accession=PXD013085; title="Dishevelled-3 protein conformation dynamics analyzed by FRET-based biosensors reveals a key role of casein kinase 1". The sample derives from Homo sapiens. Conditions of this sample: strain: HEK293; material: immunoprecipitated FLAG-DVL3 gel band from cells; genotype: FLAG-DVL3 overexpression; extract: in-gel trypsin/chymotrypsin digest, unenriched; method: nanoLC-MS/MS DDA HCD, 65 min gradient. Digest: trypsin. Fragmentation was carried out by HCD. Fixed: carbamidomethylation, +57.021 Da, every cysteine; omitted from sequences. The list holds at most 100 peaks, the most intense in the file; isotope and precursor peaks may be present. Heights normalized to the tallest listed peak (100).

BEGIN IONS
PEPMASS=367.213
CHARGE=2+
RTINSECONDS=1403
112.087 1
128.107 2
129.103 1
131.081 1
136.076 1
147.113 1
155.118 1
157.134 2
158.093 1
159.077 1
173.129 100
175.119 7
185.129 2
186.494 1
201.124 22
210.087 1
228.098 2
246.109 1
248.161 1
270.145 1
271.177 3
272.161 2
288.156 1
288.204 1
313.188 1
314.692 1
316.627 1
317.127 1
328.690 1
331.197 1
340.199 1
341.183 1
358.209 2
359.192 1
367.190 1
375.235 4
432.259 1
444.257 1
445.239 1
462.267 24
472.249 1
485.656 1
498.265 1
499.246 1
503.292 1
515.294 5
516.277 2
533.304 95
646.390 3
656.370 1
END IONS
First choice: SLASSLR
How sure: near certain
Next best: none
Elemental formula: C30H56N10O11
Calculated mass: 732.4130 Da
Marked peaks:
112.087	imm(R-NH3)
131.081	int AS-CO
157.134	int LA-CO
158.093	y1-NH3
159.077	int AS
173.129	a2
175.119	y1
185.129	int LA
201.124	b2
228.098	int ASS-H2O
246.109	int ASS
270.145	int SSL-H2O
271.177	y2-NH3
272.161	b3
288.156	int SSL
288.204	y2
314.692	y6-H2O 2+
331.197	a4
341.183	b4-H2O
358.209	parent-H2O 2+
359.192	b4
375.235	y3
444.257	y4-H2O
445.239	y4-NH3
462.267	y4
515.294	y5-H2O
516.277	y5-NH3
533.304	y5
646.390	y6